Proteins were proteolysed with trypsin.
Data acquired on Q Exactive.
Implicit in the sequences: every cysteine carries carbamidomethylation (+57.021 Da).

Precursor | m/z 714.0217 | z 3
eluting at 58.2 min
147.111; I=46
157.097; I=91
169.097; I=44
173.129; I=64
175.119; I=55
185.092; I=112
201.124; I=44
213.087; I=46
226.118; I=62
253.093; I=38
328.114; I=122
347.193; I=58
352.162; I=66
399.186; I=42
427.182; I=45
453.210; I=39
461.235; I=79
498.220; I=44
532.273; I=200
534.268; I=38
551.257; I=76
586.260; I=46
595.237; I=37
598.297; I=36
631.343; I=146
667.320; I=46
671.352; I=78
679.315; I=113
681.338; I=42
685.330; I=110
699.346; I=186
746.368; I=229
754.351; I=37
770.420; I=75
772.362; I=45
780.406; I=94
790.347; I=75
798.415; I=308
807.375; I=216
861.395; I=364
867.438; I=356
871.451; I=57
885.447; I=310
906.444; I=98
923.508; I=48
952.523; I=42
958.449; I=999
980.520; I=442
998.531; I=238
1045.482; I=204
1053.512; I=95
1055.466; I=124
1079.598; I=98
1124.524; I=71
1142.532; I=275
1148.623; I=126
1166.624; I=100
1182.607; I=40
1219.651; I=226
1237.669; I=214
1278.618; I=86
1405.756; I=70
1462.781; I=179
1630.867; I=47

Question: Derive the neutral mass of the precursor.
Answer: The expression (m/z − 1.00728) × 3 evaluates to 2139.043 Da.

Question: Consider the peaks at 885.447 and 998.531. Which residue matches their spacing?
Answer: Gap: 113.084 | Match: leucine or isoleucine (L/I) | Residue mass: 113.084

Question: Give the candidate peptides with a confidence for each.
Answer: {"LSFVDHVSLPSPDDVANAEK": "99%"}

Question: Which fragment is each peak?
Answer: 147.111 (y1), 347.193 (y3), 461.235 (y4), 532.273 (y5), 631.343 (y6), 746.368 (y7), 861.395 (y8), 958.449 (y9), 1045.482 (y10), 1142.532 (y11), 598.297 (y17^3+), 201.124 (b2), 699.346 (b6), 798.415 (b7), 885.447 (b8), 998.531 (b9), 1182.607 (b11), 1124.524 (y11-H2O), 681.338 (b6-H2O), 780.406 (b7-H2O), 867.438 (b8-H2O), 980.520 (b9-H2O), 173.129 (a2), 671.352 (a6), 770.420 (a7), 157.097 (internal PS-CO), 185.092 (internal PS), 213.087 (internal PD), 253.093 (internal DH), 328.114 (internal PDD), 352.162 (internal VDH), 427.182 (internal PDDV), 498.220 (internal PDDVA)
Probable co-eluting peptide: ATPAPPVGPALGPHGVSAPQFVQQFNDR/4 at m/z 714.62, with 175.119 (y1), 551.257 (y4), 679.315 (y5), 807.375 (y6), 906.444 (y7), 1053.512 (y8), 1278.618 (y10)